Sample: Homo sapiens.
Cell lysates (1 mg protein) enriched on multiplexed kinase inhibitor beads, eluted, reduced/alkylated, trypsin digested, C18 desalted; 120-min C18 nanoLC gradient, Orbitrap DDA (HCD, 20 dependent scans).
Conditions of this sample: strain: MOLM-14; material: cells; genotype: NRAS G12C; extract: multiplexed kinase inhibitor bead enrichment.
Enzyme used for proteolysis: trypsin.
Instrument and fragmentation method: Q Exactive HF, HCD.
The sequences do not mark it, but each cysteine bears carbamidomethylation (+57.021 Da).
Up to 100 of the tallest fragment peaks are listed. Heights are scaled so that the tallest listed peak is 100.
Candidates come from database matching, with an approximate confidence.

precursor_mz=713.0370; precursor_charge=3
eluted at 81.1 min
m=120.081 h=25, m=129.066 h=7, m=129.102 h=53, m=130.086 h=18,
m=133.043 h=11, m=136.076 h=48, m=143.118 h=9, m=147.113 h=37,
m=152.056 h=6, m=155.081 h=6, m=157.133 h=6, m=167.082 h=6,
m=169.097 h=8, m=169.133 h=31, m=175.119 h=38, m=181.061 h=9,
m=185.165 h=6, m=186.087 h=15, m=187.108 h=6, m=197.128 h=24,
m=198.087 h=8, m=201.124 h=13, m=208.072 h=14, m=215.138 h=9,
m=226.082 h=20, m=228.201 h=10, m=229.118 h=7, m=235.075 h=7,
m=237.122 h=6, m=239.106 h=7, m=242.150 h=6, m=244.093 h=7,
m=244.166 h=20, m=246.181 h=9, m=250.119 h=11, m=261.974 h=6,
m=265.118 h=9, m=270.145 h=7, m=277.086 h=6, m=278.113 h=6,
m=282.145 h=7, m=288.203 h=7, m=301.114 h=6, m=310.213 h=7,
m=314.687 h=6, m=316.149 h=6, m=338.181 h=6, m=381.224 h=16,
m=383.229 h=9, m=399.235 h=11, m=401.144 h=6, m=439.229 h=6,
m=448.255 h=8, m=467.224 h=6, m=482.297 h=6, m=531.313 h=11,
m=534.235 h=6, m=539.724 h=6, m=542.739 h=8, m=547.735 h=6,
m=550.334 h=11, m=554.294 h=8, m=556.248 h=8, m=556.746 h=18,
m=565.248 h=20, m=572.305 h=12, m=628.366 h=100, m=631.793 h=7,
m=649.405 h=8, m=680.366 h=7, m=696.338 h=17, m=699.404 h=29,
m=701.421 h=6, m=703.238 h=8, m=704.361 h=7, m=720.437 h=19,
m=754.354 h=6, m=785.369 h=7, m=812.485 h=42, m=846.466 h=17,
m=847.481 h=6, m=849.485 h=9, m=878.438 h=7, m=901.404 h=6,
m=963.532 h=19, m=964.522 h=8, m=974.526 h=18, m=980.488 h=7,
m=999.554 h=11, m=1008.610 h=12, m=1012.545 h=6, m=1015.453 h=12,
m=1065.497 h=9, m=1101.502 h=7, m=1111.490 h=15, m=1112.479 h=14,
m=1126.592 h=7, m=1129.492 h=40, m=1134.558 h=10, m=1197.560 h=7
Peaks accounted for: 129.102 = y1-H2O, 130.086 = y1-NH3, 147.113 = y1, 215.138 = a2, 282.145 = int PPS, 310.213 = int PVL, 314.687 = y6^2, 381.224 = b3-H2O, 399.235 = b3, 531.313 = y5, 556.248 = b9-H2O^2, 565.248 = b9^2, 628.366 = y6, 699.404 = y7, 754.354 = b6-H2O, 812.485 = y8, 901.404 = b7, 1008.610 = y10, 1015.453 = b8, 1065.497 = b9-CH4SO, 1101.502 = a9, 1111.490 = b9-H2O, 1112.479 = b9-NH3, 1129.492 = b9
Best match: (+42.01)-SLRPEM(+15.99)ENNPVLAPPSLSK (likely)
Precursor neutral mass: 2136.089 Da